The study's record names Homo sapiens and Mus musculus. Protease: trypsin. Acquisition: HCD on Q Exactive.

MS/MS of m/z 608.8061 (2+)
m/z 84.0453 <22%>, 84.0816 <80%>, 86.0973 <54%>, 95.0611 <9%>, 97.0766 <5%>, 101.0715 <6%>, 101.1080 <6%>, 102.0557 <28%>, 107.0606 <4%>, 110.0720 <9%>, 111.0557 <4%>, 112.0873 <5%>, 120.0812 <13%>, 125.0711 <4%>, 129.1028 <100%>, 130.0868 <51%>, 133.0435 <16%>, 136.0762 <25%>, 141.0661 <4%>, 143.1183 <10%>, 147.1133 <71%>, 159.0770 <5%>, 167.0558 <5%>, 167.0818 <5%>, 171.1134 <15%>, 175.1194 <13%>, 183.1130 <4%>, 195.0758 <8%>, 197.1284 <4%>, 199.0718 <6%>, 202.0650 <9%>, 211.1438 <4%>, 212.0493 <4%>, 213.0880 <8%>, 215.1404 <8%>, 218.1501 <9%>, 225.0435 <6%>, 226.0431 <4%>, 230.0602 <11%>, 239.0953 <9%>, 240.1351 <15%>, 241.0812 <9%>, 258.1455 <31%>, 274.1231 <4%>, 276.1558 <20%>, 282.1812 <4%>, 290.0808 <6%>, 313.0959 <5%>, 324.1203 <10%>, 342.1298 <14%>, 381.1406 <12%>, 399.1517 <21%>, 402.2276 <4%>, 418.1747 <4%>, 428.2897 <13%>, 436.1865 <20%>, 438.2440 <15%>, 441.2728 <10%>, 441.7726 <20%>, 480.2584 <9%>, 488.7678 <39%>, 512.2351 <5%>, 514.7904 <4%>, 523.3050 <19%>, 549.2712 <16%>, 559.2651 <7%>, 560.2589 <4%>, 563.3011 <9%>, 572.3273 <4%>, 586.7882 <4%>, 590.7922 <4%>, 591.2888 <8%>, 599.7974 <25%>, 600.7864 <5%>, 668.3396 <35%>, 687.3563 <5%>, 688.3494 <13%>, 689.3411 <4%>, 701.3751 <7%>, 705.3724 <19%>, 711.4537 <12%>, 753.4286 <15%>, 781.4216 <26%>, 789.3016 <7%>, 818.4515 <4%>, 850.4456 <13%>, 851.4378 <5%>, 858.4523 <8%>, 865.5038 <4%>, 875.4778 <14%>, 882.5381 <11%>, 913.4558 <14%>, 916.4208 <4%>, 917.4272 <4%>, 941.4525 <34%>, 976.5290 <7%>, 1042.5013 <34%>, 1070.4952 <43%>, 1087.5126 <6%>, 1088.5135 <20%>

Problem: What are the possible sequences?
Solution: [Gln->pyro-Glu]-QETGLRLC[Carbamidomethyl]EK
P(correct): 99%

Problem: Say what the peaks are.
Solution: a1 84.05 | immonium K-NH3 84.08 | immonium L/I 86.10 | immonium Q 101.07 | immonium K 101.11 | immonium E 102.06 | immonium R-NH3 112.09 | y1-H2O 129.10 | y1-NH3 130.09 | immonium C(cam) 133.04 | int TG-H2O 141.07 | int GL-CO 143.12 | y1 147.11 | int TG 159.08 | int GL 171.11 | a2 213.09 | b2 241.08 | y2-H2O 258.15 | int LC[Carbamidomethyl] 274.12 | y2 276.16 | int C[Carbamidomethyl]E 290.08 | b3-H2O 324.12 | b3 342.13 | b4-H2O 381.14 | b4 399.15 | y3-H2O 418.17 | y3 436.19 | y7(2+) 438.24 | y8-NH3(2+) 480.26 | y8(2+) 488.77 | b5 512.24 | y4 549.27 | int RLC[Carbamidomethyl]E 559.27 | precursor-H2O(2+) 599.80 | b6 668.34 | y5-H2O 687.36 | y5-NH3 688.35 | y5 705.37 | a7 753.43 | b7 781.42 | y6 818.45 | y7-NH3 858.45 | y7 875.48 | a8 913.46 | b8 941.45 | y8 976.53 | a9 1042.50 | b9 1070.50

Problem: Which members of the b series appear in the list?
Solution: b2, b3, b4, b5, b6, b7, b8 and b9.

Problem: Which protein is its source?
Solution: Actin-related protein 2/3 complex subunit 3 (ARPC3, O15145, Homo sapiens), residues 138 to 147; it is shared, with other genes numbering 1.

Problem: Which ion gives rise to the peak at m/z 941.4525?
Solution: The peak at m/z 941.4525 is assigned to b8, which represents the first 8 residues (QETGLRLC), charge 1+.